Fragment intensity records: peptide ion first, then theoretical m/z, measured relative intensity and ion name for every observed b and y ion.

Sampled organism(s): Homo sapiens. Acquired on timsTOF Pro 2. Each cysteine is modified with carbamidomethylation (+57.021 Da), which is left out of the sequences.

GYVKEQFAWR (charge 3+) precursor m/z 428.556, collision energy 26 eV
221.092:56 [b2]
320.160:69 [b3]
353.182:39 [b6++]
361.198:61 [y2]
432.235:92 [y3]
482.754:98 [y7++]
532.288:17 [y8++]
577.298:100 [b5]
579.304:40 [y4]
705.357:32 [b6]
707.362:32 [y5]
836.405:96 [y6]
964.500:63 [y7]

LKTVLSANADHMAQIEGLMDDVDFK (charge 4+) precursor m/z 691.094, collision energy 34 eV
242.186:20 [b2]
294.181:45 [y2]
343.234:8 [b3]
409.208:18 [y3]
508.277:18 [y4]
555.386:15 [b5]
575.814:50 [b11++]
623.304:21 [y5]
642.419:17 [b6]
676.853:45 [b13++]
738.330:30 [y6]
740.882:15 [b14++]
869.371:15 [y7]
890.457:100 [b17++]
1039.476:39 [y9]
1160.533:33 [y21++]
1168.519:63 [y10]
1281.603:29 [y11]
1352.699:40 [b13]

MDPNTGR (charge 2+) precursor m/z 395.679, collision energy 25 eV
333.188:4 [y3]
344.127:12 [b3]
447.231:40 [y4]
544.284:100 [y5]
659.311:30 [y6]

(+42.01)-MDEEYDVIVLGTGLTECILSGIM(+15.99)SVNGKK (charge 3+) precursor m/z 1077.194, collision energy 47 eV
289.085:100 [b2]
418.128:97 [b3]
547.170:41 [b4]
710.234:17 [b5]
825.261:86 [b6]
1037.413:13 [b8]
1136.482:13 [b9]

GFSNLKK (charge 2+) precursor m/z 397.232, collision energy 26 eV
275.208:18 [y2]
388.292:25 [y3]
406.172:26 [b4]
502.335:4 [y4]
519.256:12 [b5]
589.367:100 [y5]
736.435:18 [y6]

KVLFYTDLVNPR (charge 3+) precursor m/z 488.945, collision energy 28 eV
272.172:48 [y2]
341.255:13 [b3]
386.215:55 [y3]
485.283:100 [y4]
488.323:40 [b4]
598.367:13 [y5]
619.332:6 [y10++]
651.386:40 [b5]
713.394:45 [y6]
814.442:16 [y7]
867.461:14 [b7]

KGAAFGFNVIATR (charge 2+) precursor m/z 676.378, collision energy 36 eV
257.161:44 [b3]
276.167:44 [y2]
328.198:41 [b4]
347.204:30 [y3]
460.288:45 [y4]
475.266:26 [b5]
532.288:76 [b6]
559.356:38 [y5]
673.399:100 [y6]
679.356:34 [b7]
793.399:43 [b8]
820.468:34 [y7]
877.489:90 [y8]
892.468:32 [b9]
1005.552:48 [b10]
1024.557:65 [y9]
1076.589:24 [b11]
1095.595:37 [y10]
1166.632:53 [y11]
1177.636:9 [b12]
1223.653:100 [y12]

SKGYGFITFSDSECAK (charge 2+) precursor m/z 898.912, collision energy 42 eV
273.156:50 [b3]
436.219:32 [b4]
493.241:66 [b5]
594.255:79 [y5]
640.309:40 [b6]
709.282:16 [y6]
753.393:37 [b7]
796.314:85 [y7]
854.441:100 [b8]
943.383:61 [y8]
1001.509:53 [b9]
1044.430:18 [y9]
1157.514:19 [y10]
1203.568:79 [b11]
1290.600:16 [b12]
1361.604:16 [y12]
1524.667:66 [y13]
1581.689:24 [y14]

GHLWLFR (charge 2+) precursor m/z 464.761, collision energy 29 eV
308.172:14 [b3]
322.187:28 [y2]
435.271:44 [y3]
607.335:42 [b5]
621.351:100 [y4]
734.435:61 [y5]

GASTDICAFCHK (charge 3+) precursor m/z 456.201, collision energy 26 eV
444.202:100 [y3]
591.271:30 [y4]
619.768:64 [y10++]
662.308:53 [y5]
822.339:87 [y6]
935.423:21 [y7]
1050.450:94 [y8]